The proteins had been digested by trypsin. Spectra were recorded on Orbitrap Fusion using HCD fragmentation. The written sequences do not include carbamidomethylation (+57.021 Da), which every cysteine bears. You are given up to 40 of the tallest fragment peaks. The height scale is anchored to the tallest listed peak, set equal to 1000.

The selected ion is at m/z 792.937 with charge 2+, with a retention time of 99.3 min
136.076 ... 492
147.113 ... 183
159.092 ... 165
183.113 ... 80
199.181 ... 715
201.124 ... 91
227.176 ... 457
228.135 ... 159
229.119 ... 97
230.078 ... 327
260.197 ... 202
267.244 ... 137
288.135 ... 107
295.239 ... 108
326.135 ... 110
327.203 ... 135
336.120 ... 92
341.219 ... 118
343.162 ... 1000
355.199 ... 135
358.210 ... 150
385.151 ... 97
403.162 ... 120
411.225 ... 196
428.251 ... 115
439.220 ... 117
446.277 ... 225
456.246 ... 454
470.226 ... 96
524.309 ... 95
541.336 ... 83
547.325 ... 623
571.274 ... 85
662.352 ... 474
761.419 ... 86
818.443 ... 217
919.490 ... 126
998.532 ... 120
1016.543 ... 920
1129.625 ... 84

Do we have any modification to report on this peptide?
Yes. What should be reported: deamidation on N10.

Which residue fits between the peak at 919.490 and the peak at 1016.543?
Gap of 97.053 observed, consistent with residue mass 97.053 for proline (P).

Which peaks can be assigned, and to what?
147.11: y1 +K, 260.20: y2 +L, 446.28: y3 +W, 547.33: y4 +T, 662.35: y5 +N[Deamidated], 761.42: y6 +V, 818.44: y7 +G, 919.49: y8 +T, 1016.54: y9 +P, 1129.63: y10 +L, 227.18: b2 +IL, 341.22: b3 +N, 456.25: b4 +D, 998.53: y9-H2O, 439.22: b4-NH3, 199.18: a2, 428.25: a4, 201.12: DL-CO internal, 228.14: LN internal, 229.12: DL internal, 230.08: ND internal, 288.14: TW internal, 343.16: LND internal, 355.20: PTGV internal, 385.15: N[Deamidated]TW-H2O internal, 403.16: N[Deamidated]TW internal, 470.23: PTGVN[Deamidated] internal, 571.27: PTGVN[Deamidated]T internal, 159.09: imm(W)

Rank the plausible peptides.
ILNDLPTGVN[Deamidated]TWLK - high, 90%; alternatively LLNDLPTGVN[Deamidated]TWLK - very low, 10%
These differ only by I and L, which have the same mass.

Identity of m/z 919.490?
For m/z 919.490, the assignment is y8: the last 8 residues (TGVNTWLK), charge 1+.

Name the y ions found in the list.
y1, y2, y3, y4, y5, y6, y7, y8, y9 and y10.

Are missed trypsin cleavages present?
None.